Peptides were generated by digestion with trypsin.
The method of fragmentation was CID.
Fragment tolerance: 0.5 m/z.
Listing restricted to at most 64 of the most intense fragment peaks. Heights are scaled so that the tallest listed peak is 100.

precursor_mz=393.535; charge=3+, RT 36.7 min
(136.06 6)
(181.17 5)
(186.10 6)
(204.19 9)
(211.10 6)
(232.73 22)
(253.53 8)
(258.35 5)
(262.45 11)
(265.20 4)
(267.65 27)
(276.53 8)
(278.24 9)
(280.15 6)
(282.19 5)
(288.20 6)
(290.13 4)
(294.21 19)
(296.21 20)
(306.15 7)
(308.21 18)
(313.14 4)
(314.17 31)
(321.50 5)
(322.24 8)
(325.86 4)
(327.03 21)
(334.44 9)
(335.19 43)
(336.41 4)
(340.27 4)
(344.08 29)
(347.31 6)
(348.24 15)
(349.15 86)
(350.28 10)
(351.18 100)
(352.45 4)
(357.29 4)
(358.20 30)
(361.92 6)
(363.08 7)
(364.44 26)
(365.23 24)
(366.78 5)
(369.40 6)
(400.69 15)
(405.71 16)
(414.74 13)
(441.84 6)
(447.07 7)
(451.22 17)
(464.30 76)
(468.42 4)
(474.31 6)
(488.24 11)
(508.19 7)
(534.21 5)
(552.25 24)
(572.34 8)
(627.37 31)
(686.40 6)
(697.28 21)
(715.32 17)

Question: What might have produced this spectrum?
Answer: GGHAGATYIFGK
Confidence in the match: 0.99
Lower-ranked matches: none

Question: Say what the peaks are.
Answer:
| m/z | ion |
|---|---|
| 136.06 | immonium Y |
| 186.10 | y2-H2O |
| 204.19 | y2 |
| 232.73 | y4^2+ |
| 267.65 | b7-H2O^2+ |
| 314.17 | y5^2+ |
| 349.15 | b8-H2O^2+ |
| 351.18 | y3 |
| 358.20 | b8^2+ |
| 400.69 | y7^2+ |
| 405.71 | b9-H2O^2+ |
| 414.74 | b9^2+ |
| 451.22 | b6 |
| 464.30 | y4 |
| 488.24 | b10^2+ |
| 534.21 | b7-H2O |
| 552.25 | b7 |
| 627.37 | y5 |
| 697.28 | b8-H2O |
| 715.32 | b8 |

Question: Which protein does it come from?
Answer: Neurexin-3-beta (Nrxn3, Q8C985, Mus musculus), residues 78 to 89 (not unique: other genes encoding it, 1).

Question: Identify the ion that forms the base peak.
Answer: At m/z 351.18 the ion is y3, which denotes the last 3 residues (FGK), charge 1+.